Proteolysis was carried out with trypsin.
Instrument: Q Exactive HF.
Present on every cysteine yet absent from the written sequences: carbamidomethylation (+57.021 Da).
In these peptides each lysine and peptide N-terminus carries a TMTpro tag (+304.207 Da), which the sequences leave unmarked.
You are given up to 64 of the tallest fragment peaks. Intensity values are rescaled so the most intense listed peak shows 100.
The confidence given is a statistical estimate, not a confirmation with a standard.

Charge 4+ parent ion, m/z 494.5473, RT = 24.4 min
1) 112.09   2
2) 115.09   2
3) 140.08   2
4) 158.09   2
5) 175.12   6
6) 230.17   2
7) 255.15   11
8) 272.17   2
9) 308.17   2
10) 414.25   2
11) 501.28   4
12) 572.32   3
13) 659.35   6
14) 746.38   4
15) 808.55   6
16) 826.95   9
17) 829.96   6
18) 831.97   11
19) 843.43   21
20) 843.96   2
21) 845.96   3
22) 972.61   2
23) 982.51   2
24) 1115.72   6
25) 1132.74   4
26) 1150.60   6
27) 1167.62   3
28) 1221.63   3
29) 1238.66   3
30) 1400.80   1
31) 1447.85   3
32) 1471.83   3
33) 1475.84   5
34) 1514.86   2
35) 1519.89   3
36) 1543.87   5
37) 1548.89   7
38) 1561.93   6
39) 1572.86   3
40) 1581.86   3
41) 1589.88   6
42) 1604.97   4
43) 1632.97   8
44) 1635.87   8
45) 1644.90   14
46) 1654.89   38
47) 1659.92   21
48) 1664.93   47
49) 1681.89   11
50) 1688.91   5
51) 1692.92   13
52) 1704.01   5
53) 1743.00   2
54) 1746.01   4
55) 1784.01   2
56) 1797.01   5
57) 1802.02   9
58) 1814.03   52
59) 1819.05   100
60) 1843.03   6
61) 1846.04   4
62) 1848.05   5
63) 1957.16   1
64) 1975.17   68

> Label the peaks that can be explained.
112.09,imm. R-NH3
158.09,y1-NH3
175.12,y1
255.15,y2-NH3
272.17,y2
414.25,y4
501.28,y5
572.32,y6
659.35,y7
746.38,y8
808.55,b2
843.43,y9
982.51,y10-NH3
1115.72,b5-NH3
1132.74,b5
1150.60,y12-NH3
1167.62,y12
1221.63,y13-NH3
1238.66,y13
1561.93,b10
1604.97,a11
1632.97,b11
1704.01,b12
1975.17,parent

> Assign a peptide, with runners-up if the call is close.
KAPARPSSASAAPR [99%]

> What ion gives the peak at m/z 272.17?
That peak, m/z 272.17, is y2: the last 2 residues (PR), charge 1+.

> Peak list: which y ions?
y1, y2, y4, y5, y6, y7, y8, y9, y12 and y13.